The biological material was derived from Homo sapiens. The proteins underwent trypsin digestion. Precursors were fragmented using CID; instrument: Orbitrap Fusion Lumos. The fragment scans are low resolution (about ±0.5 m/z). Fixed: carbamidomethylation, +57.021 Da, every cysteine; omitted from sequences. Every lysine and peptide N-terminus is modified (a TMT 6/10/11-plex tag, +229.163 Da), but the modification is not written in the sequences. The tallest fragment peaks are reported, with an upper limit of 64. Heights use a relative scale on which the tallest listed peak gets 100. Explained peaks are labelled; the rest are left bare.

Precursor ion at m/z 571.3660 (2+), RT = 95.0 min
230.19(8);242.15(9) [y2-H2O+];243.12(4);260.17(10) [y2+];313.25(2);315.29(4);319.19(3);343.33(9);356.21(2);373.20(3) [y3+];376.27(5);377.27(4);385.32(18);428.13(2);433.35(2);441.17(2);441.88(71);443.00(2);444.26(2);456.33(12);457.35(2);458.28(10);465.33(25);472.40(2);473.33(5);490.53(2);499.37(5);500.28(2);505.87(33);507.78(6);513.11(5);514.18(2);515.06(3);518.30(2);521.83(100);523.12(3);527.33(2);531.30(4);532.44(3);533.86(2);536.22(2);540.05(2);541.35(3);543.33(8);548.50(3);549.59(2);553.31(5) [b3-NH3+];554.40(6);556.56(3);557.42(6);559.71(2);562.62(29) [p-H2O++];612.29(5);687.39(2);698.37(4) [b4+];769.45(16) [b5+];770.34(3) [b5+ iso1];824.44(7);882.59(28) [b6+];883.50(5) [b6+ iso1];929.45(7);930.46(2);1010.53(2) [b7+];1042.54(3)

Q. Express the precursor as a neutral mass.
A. The m/z less the proton mass (1.00728), all multiplied by 2, is 1140.717 Da.

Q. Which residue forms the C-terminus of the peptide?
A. L/I, leucine or isoleucine.

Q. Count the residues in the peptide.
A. 8 residues in total.

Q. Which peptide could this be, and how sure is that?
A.
* VLQQALQL: 99%

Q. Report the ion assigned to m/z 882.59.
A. The signal at m/z 882.59 corresponds to b6+, namely the first 6 residues (VLQQAL), charge 1+.

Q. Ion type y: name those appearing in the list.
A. y2 and y3.